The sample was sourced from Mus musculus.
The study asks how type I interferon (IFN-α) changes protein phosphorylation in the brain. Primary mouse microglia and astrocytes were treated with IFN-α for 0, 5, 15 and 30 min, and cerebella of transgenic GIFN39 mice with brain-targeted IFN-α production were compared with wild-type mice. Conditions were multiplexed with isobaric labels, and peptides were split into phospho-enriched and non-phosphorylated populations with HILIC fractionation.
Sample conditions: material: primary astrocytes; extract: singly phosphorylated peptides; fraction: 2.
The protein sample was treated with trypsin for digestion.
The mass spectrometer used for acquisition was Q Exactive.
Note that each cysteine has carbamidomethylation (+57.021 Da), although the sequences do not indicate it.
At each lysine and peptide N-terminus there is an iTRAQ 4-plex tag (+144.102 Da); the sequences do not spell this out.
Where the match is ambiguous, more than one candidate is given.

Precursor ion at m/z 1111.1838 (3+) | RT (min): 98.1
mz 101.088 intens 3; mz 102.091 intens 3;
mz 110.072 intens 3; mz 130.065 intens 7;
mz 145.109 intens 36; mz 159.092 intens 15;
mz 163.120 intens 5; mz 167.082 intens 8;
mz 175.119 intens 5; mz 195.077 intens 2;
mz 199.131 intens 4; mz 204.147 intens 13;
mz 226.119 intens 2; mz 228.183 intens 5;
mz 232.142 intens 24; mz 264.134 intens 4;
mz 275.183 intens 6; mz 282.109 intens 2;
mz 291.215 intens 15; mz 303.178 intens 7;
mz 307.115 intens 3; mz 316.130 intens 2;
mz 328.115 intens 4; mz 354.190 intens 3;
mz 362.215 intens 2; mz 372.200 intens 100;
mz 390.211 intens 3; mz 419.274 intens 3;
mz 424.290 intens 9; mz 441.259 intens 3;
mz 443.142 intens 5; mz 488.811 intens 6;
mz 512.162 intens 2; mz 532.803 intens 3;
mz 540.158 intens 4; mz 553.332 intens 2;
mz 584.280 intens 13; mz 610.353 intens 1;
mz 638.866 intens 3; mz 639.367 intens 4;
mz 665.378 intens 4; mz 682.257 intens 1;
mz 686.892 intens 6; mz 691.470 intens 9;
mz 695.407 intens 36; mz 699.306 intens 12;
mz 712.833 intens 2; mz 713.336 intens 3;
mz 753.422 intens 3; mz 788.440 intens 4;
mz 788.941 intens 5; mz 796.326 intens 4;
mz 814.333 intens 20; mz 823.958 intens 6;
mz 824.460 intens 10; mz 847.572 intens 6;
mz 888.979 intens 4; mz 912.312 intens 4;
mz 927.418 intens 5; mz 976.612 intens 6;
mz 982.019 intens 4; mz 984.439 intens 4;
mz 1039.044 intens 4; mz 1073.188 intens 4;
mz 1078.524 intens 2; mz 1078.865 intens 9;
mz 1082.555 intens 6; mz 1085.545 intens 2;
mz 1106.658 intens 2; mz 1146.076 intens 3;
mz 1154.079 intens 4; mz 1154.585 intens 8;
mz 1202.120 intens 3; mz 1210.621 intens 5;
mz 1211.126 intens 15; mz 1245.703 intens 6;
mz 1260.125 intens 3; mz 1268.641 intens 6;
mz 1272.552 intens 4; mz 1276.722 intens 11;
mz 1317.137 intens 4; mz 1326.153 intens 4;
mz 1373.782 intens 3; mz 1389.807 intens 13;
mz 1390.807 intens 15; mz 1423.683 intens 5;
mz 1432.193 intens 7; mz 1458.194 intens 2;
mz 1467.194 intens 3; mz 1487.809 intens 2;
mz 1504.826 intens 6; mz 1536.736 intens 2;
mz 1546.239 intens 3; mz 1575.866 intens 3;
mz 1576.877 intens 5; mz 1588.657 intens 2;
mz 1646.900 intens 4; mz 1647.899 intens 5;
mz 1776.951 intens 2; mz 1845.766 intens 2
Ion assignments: 291.215 y1, 419.274 y2, 691.470 y3, 847.572 y4, 424.290 y4++, 976.612 y5, 488.811 y5++, 553.332 y6++, 610.353 y7++, 1276.722 y8, 638.866 y8++, 1389.807 y9, 695.407 y9++, 1504.826 y10, 1575.866 y11, 788.440 y11++, 1646.900 y12, 823.958 y12++, 1154.079 y18++, 1210.621 y19++, 232.142 b1, 303.178 b2, 682.257 b5, 912.312 b7, 686.892 y9-NH3++, 1487.809 y10-NH3, 1202.120 y19-NH3++, 1317.137 y21-NH3++, 372.200 b3-H3PO4, 584.280 b5-H3PO4, 699.306 b6-H3PO4, 814.333 b7-H3PO4, 927.418 b8-H3PO4, 984.439 b9-H3PO4, 1272.552 b12-H3PO4, 204.147 a1, 275.183 a2, 1078.524 precursor-H3PO4+++, 316.130 int(WE), 328.115 int(PDD), 443.142 int(PDDD), 159.092 immonium W, 145.109 intact tag, 639.367 y8++ 13C, 788.941 y11++ 13C, 824.460 y12++ 13C, 1154.585 y18++ 13C, 1390.807 y9 13C, 1576.877 y11 13C, 1647.899 y12 13C
Possible identities:
#1 SAS[Phospho]PDDDLGSSNWEAADLGNEERKQK (0.99)
Chemical formula: C127[13C]9H216N38[15N]3O54P; Theoretical neutral mass: 3330.5367 Da; Error: -2.1 ppm; Bonds covered: 17 of 25; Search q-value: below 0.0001; From protein: Small acidic protein (Smap, Q9R0P4); Organism: Mus musculus; Observed mass: 3330.530 Da; Residues whose order the peaks leave open: S3-D5, G9-E14